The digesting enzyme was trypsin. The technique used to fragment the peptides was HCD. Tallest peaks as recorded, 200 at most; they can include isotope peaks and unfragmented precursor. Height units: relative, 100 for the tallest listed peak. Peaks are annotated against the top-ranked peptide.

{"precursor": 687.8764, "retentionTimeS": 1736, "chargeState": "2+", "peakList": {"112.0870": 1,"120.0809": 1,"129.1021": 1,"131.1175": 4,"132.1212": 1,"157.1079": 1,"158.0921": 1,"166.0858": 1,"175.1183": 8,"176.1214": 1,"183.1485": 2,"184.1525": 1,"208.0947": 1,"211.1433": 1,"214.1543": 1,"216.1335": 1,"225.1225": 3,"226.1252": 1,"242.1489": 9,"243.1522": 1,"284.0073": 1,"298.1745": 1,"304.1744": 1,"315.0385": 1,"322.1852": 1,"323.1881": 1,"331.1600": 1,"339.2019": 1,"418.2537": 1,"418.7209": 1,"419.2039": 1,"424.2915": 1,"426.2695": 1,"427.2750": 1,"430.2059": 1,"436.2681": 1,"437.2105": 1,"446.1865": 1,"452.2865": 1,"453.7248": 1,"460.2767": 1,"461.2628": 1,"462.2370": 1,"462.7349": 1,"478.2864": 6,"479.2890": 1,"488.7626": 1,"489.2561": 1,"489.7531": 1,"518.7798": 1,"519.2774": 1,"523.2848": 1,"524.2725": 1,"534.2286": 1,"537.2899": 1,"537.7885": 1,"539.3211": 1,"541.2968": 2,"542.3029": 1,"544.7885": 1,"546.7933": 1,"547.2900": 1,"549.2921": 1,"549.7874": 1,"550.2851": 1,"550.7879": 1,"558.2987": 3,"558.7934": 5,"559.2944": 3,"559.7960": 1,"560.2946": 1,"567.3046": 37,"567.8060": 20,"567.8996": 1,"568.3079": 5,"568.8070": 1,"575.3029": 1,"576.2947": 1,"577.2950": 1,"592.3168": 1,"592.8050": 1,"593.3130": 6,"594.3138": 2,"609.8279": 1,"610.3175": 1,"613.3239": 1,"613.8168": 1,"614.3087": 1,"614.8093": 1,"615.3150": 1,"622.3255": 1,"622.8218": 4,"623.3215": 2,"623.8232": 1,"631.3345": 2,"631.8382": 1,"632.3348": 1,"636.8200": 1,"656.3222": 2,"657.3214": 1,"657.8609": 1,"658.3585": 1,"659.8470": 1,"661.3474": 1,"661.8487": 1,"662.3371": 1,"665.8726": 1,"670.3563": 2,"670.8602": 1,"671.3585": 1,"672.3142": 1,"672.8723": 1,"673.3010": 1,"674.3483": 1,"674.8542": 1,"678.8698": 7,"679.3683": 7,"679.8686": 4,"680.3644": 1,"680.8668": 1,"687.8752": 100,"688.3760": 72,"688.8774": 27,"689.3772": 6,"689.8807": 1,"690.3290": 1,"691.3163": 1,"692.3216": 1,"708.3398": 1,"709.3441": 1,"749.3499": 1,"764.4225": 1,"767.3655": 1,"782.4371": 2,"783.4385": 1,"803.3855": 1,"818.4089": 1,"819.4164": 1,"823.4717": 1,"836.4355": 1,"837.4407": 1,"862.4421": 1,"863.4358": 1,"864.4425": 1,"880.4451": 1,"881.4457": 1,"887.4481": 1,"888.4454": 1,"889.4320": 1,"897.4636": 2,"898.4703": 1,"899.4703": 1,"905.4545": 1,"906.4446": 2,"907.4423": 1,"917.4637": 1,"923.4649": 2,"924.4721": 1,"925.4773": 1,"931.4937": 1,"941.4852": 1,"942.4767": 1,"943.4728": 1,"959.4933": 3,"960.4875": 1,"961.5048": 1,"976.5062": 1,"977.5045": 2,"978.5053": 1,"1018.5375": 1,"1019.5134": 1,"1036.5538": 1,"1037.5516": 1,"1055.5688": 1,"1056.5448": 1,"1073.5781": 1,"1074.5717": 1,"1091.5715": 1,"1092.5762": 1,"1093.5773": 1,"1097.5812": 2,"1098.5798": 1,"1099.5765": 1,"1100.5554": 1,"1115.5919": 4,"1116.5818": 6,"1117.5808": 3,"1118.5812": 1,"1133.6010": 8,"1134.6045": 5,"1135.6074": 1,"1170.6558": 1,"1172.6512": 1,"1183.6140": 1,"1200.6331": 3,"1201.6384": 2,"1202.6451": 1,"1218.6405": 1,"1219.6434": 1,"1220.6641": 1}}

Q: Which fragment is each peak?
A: 175.1183 -> y1 +R, 478.2864 -> y3 +FR, 593.3130 -> y4 +D, 708.3398 -> y5 +D, 836.4355 -> y6 +K, 418.7209 -> y6++, 923.4649 -> y7 +S, 462.2370 -> y7++, 1036.5538 -> y8 +I, 518.7798 -> y8++, 1133.6010 -> y9 +P, 567.3046 -> y9++, 631.3345 -> y10++ +Q, 242.1489 -> b2 +IQ, 339.2019 -> b3 +P, 452.2865 -> b4 +I, 539.3211 -> b5 +S, 782.4371 -> b7 +KD, 897.4636 -> b8 +D, 1200.6331 -> b10 +FR, 157.1079 -> y1-H2O, 158.0921 -> y1-NH3, 460.2767 -> y3-H2O, 461.2628 -> y3-NH3, 575.3029 -> y4-H2O, 690.3290 -> y5-H2O, 691.3163 -> y5-NH3, 905.4545 -> y7-H2O, 906.4446 -> y7-NH3, 453.7248 -> y7-NH3++, 1018.5375 -> y8-H2O, 1115.5919 -> y9-H2O, 1116.5818 -> y9-NH3, 558.2987 -> y9-H2O++, 558.7934 -> y9-NH3++, 622.3255 -> y10-H2O++, 622.8218 -> y10-NH3++, 225.1225 -> b2-NH3, 764.4225 -> b7-H2O, 880.4451 -> b8-NH3, 1183.6140 -> b10-NH3, 214.1543 -> a2, 424.2915 -> a4, 678.8698 -> parent-H2O++, 679.3683 -> parent-NH3++, 687.8752 -> parent++, 183.1485 -> internal PI-CO, 211.1433 -> internal PI, 216.1335 -> internal SK, 298.1745 -> internal PIS, 304.1744 -> internal FR, 331.1600 -> internal SKD, 419.2039 -> internal DFR, 426.2695 -> internal PISK, 446.1865 -> internal SKDD, 534.2286 -> internal DDFR, 541.2968 -> internal PISKD, 656.3222 -> internal PISKDD, 112.0870 -> immonium R-NH3, 120.0809 -> immonium F, 176.1214 -> y1 isotope, 184.1525 -> internal PI-CO isotope, 226.1252 -> b2-NH3 isotope, 243.1522 -> b2 isotope, 427.2750 -> internal PISK isotope, 462.7349 -> y7++ isotope, 479.2890 -> y3 isotope, 542.3029 -> internal PISKD isotope, 559.2944 -> y9-NH3++ isotope, 559.7960 -> y9-NH3++ 2nd isotope, 560.2946 -> y9-NH3++ 3rd isotope, 567.8060 -> y9++ isotope, 568.3079 -> y9++ 2nd isotope, 568.8070 -> y9++ 3rd isotope, 594.3138 -> y4 isotope, 623.3215 -> y10-NH3++ isotope, 623.8232 -> y10-NH3++ 2nd isotope, 631.8382 -> y10++ isotope, 632.3348 -> y10++ 2nd isotope, 657.3214 -> internal PISKDD isotope, 679.8686 -> parent-NH3++ isotope, 680.3644 -> parent-NH3++ 2nd isotope, 680.8668 -> parent-NH3++ 3rd isotope, 688.3760 -> parent++ isotope, 688.8774 -> parent++ 2nd isotope, 689.3772 -> parent++ 3rd isotope, 692.3216 -> y5-NH3 isotope, 709.3441 -> y5 isotope, 783.4385 -> b7 isotope, 837.4407 -> y6 isotope, 881.4457 -> b8-NH3 isotope, 898.4703 -> b8 isotope, 899.4703 -> b8 2nd isotope, 907.4423 -> y7-NH3 isotope, 924.4721 -> y7 isotope, 925.4773 -> y7 2nd isotope, 1037.5516 -> y8 isotope, 1117.5808 -> y9-NH3 isotope, 1118.5812 -> y9-NH3 2nd isotope, 1134.6045 -> y9 isotope, 1135.6074 -> y9 2nd isotope, 1201.6384 -> b10 isotope, 1202.6451 -> b10 2nd isotope

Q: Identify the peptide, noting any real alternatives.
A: IQPISKDDFRR, probability 0.99